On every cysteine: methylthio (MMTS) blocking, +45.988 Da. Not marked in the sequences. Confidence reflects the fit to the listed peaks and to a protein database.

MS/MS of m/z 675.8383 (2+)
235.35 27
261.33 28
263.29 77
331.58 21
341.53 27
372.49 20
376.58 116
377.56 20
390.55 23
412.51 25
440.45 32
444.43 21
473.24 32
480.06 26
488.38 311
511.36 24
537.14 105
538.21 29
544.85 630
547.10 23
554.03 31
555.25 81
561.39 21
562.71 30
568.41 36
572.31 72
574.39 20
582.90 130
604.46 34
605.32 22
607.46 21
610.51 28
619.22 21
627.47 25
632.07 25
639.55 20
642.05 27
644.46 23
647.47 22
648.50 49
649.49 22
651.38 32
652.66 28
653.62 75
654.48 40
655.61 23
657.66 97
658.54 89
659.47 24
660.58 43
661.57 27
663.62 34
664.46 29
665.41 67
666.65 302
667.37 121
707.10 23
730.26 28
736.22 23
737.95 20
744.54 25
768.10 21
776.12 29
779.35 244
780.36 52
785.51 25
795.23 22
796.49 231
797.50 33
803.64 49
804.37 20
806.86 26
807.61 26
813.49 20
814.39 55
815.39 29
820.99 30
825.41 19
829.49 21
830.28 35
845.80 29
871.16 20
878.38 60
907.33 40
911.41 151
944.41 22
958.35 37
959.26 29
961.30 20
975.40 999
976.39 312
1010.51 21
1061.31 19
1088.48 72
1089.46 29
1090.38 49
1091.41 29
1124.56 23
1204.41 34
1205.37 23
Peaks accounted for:
537.14  y(4)
665.41  y(5) +Q
779.35  y(6) +N
878.38  y(7) +V
975.40  y(8) +P
488.38  y(8) 2+
1088.48  y(9) +L
544.85  y(9) 2+
473.24  b(4)
572.31  b(5) +V
814.39  b(7) +NQ
1090.38  b(9) +FE
1204.41  b(10) +N
555.25  b(5)-NH3
796.49  b(7)-H2O
944.41  b(8)-NH3
666.65  parent-H2O 2+
538.21  y(4) 13C
780.36  y(6) 13C
815.39  b(7) 13C
976.39  y(8) 13C
1089.46  y(9) 13C
1091.41  b(9) 13C
1205.37  b(10) 13C
Possible sequences:
1. FDLPVNQFENK | almost certain
Molecular formula: C62H91N15O19; Explained intensity: 59%; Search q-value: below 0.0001; Protein: 40S ribosomal protein S15a (BEMITA_LOCUS392, A0A9N9ZZ19); Protein positions: 79-89; Residues the ladder does not order: F1-D2, F8-E9

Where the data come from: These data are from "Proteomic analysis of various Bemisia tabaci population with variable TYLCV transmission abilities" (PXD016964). The origin of the sample is Bemisia tabaci. Experimental condition: material: whole adult insects; medium: cotton seedlings. Peptides were produced with trypsin as the protease. The experiment used LTQ Orbitrap Velos as its mass spectrometer. Fragment masses are of low resolution, good to about 0.5 m/z.